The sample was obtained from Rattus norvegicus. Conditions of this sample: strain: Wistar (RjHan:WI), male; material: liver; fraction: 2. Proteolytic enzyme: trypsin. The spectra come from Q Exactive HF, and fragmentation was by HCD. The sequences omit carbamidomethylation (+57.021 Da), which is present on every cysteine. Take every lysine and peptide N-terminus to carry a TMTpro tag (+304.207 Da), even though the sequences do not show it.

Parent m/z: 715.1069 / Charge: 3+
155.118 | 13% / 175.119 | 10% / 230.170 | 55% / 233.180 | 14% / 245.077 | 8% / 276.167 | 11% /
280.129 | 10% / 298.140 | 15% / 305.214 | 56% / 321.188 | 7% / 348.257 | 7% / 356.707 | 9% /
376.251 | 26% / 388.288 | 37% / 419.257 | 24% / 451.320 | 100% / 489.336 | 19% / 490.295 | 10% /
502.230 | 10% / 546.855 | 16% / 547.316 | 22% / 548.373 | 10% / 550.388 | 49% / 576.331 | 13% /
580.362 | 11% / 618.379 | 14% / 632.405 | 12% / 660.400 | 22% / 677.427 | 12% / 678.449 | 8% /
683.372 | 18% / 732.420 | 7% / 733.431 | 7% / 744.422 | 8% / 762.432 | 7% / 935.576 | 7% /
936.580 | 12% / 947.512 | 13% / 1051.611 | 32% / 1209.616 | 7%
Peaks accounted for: 451.32 [y_1 +K]; 550.39 [y_2 +V]; 678.45 [y_3 +Q]; 1051.61 [y_6 +PFE]; 419.26 [b_1 +N]; 490.30 [b_2 +A]; 547.32 [b_3 +G]; 660.40 [b_4 +L]; 546.86 [b_5^2 +K]; 733.43 [b_8^2 +PFE]; 632.41 [a_4]; 502.23 [internal PFEQ]; 677.43 [internal KPF]; 305.21 [cleaved tag]
Proposed peptides:
1) NAGLKPFEQVK (prob. 99%)
Modifications: only the fixed ones | Elemental formula: C80[13C]21H166N18[15N]6O25 | Calculated monoisotopic mass: 2142.2983 Da | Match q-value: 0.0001 | Source protein: Long-chain-fatty-acid--CoA ligase 1 (Acsl1, P18163) | Position in protein: 645-655 | Order taken from the database: P6-E8